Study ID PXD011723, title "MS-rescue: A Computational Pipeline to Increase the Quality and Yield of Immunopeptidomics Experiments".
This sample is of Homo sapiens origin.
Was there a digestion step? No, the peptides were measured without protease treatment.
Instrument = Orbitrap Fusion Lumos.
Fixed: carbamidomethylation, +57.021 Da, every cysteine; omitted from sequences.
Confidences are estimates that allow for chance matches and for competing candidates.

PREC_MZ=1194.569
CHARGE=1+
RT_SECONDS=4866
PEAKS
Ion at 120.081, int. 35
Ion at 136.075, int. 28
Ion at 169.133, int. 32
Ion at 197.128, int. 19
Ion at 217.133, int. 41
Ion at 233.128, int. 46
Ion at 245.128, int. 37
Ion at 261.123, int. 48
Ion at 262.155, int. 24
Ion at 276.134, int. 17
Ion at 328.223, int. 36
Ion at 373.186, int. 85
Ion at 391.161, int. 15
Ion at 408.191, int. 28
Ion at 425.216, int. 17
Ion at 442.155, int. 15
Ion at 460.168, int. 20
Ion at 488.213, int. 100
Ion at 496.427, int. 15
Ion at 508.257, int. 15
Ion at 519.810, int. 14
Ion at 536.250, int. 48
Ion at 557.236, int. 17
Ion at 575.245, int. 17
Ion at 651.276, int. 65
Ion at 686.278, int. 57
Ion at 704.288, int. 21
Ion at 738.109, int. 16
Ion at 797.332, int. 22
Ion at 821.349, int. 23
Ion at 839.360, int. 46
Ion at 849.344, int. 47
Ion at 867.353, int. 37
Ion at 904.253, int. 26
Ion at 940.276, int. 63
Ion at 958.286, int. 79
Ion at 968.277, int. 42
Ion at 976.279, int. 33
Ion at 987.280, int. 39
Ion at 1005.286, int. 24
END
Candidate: YPFQDSEPVL
Conf.: very high, 99%
Modifications: none
Measured neutral mass: 1193.562 Da
Order not fixed by the main ion series: Y1-P2, S6-E7, P8-L10
Marked peaks:
mz,ion
328.223,y3 +PVL
261.123,b2 +YP
408.191,b3 +F
536.250,b4 +Q
651.276,b5 +D
867.353,b7 +SE
849.344,b7-H2O
233.128,a2
508.257,a4
839.360,a7
373.186,PFQ internal
391.161,FQD internal
460.168,QDSE internal
488.213,PFQD internal
575.245,PFQDS internal
704.288,PFQDSE internal
120.081,imm(F)
136.075,imm(Y)